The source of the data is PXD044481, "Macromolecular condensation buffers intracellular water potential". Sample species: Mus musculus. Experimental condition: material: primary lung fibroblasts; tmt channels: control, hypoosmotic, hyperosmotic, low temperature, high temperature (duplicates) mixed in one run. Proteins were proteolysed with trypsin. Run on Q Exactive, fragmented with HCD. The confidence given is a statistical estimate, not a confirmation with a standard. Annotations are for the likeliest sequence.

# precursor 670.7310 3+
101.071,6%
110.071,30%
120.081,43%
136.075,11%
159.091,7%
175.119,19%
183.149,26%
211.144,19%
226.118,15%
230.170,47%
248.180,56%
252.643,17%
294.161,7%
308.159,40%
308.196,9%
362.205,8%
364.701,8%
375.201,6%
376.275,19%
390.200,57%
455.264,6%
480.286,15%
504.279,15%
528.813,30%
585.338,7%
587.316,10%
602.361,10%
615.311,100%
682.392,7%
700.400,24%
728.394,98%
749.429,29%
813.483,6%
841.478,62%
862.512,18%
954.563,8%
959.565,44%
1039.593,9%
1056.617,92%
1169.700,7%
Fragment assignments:
  175.119 y1 +R
  602.361 y5
  749.429 y6 +F
  862.512 y7 +L
  959.565 y8 +P
  480.286 y8^2
  1056.617 y9 +P
  528.813 y9^2
  1169.700 y10 +I
  390.200 b1 +(+229.16)-C(+57.02)
  615.311 b3 +PQ
  728.394 b4 +I
  841.478 b5 +L
  954.563 b6 +I
  585.338 y5-17
  1039.593 y9-17
  362.205 a1
  587.316 a3
  700.400 a4
  813.483 a5
  183.149 internal IP-28
  211.144 internal IP
  226.118 internal PQ
  308.196 internal IPP
  375.201 internal LFN
  455.264 internal PPLF
  682.392 internal PPLFNL
  101.071 imm Q
  120.081 imm F
  230.170 cleaved tag
Peptide: (+229.16)-C(+57.02)PQILIPPLFNLLSR
Confidence: 99%
Elemental formula: C91[13C]4H157N22[15N]O22S | Precursor mass error: +0.6 ppm | Bonds covered: 10 of 14 | Measured neutral mass: 2009.171 Da